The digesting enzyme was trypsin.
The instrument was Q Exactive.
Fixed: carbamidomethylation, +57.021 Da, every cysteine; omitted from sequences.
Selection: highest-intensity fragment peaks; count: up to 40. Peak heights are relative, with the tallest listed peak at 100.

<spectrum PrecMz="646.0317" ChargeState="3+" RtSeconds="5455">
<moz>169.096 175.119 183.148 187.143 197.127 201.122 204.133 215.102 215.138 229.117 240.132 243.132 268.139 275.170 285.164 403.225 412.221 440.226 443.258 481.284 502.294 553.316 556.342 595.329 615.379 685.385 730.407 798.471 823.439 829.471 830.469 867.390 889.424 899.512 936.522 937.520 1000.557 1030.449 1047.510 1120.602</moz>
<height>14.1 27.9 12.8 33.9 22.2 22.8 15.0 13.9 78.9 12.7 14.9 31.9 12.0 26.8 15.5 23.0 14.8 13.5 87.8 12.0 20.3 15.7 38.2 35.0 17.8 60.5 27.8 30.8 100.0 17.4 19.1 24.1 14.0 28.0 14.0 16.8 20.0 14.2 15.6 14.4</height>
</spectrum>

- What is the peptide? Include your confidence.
  1. QRPVNLDLTTIELPAAGK: 99%

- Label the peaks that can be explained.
  internal-PA (169.096) | internal-LT-CO (187.143) | internal-PV (197.127) | internal-LD-CO (201.122) | y2 (204.133) | internal-LT (215.138) | internal-LD (229.117) | internal-PAA (240.132) | internal-IE (243.132) | b2-NH3 (268.139) | y3 (275.170) | b2 (285.164) | b7^2+ (412.221) | y5 (443.258) | b4 (481.284) | y6 (556.342) | b5 (595.329) | y7 (685.385) | y8 (798.471) | b7 (823.439) | y9 (899.512) | b8 (936.522) | y10 (1000.557) | b10-H2O (1120.602)